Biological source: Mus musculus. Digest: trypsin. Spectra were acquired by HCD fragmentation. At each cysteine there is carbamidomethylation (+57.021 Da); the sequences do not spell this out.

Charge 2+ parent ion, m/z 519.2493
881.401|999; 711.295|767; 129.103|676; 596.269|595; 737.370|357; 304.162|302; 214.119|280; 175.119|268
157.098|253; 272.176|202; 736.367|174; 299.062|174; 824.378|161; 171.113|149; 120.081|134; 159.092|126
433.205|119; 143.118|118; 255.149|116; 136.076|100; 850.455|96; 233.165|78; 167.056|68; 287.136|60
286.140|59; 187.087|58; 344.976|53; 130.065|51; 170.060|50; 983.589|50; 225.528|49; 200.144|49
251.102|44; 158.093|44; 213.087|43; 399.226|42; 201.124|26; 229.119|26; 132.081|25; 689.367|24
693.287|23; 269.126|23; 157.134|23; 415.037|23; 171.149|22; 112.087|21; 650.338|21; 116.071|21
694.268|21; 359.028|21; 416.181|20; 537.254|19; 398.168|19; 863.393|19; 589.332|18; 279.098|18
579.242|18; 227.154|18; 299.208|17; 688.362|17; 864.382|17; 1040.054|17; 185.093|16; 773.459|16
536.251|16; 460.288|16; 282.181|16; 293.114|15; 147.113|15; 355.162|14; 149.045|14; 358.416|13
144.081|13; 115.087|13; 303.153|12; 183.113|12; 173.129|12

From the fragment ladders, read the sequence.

Precursor m/z = 519.2493, charge = 2+, neutral mass = 1036.484 Da.

y series | from C-terminus | start H2O + H+ (19.018):
y1 175.119: +156.101 = R
y2 304.162: +129.043 = E
y3 433.205: +129.043 = E
y4 596.269: +163.064 = Y
y5 711.295: +115.026 = D
y6 824.378: +113.083 = L/I
y7 881.401: +57.023 = G
End of the y ladder to MH+: 156.09 = possibly R, or G + V (order not shown)

Reading the b ions from the N-terminus, with a proton (1.007) as the start:
b 157.098: +156.091 = possibly R, or G + V (order not shown)
b 214.119: +57.021 = G

Result: [gap 156.091]GLDYEER, incomplete where a mass is shown. L stands for leucine or isoleucine, which have the same mass.

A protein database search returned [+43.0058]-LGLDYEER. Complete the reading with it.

[+43.0058]-L weighs 156.090, for the gap of 156.091.
The peptide's calculated mass is 1036.483 Da.

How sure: strong
Assigned peaks:
mz,ion
112.09,imm. R-17
129.10,a1
136.08,imm. Y
143.12,int. GL-28
157.10,b1
158.09,y1-17
171.11,int. GL
175.12,y1
201.12,int. LD-28
214.12,b2
229.12,int. LD
251.10,int. DY-28
279.10,int. DY
286.14,int. GLD
287.14,y2-17
293.11,int. YE
299.21,a3
304.16,y2
416.18,y3-17
433.21,y3
579.24,y4-17
596.27,y4
693.29,y5-18
694.27,y5-17
711.30,y5
824.38,y6
864.38,y7-17
881.40,y7